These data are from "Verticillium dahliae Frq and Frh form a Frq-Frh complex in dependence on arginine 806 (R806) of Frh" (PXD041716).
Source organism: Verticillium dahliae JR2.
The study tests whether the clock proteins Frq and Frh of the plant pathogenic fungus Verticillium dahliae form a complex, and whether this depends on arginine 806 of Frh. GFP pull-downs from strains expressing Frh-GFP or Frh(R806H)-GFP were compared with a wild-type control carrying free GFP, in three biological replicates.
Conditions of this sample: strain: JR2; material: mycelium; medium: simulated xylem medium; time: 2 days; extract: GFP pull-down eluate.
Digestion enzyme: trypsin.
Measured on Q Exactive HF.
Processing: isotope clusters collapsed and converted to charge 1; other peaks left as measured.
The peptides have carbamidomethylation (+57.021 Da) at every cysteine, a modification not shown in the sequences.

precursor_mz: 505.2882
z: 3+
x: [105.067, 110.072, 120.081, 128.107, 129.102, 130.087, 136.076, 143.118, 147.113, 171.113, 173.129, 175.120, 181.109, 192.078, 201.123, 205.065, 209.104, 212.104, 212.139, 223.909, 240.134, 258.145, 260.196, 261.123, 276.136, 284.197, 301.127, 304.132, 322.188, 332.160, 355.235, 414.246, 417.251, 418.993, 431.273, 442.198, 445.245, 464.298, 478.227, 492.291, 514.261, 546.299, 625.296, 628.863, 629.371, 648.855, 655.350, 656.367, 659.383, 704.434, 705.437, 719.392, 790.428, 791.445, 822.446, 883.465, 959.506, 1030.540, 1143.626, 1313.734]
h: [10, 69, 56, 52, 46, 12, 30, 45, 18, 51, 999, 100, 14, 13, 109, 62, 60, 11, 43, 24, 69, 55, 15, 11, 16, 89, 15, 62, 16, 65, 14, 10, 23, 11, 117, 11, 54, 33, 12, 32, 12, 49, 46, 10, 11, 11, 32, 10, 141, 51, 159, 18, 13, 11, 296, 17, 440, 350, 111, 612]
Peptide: SIGLIAHYLDQKR - 99%
PTMs: none
Precursor mass error: +1.0 ppm
Explained intensity: 78%
Backbone bonds with an ion: 10 of 12
Order taken from the database: S1-I2, Q11-K12
Fragment assignments: 110.072 -> Imm-H; 136.076 -> Imm-Y; 143.118 -> int IG-CO; 171.113 -> int IG; 173.129 -> a2; 175.120 -> y1; 181.109 -> int AH-CO; 201.123 -> b2; 209.104 -> int AH; 240.134 -> b3-H2O; 258.145 -> b3; 284.197 -> int IGL; 301.127 -> int HY; 322.188 -> int IAH; 355.235 -> int GLIA; 414.246 -> y3-NH3; 431.273 -> y3; 546.299 -> y4; 628.863 -> y10^2; 648.855 -> y11-NH3^2; 659.383 -> y5; 822.446 -> y6; 959.506 -> y7; 1030.540 -> y8; 1143.626 -> y9; 1313.734 -> y11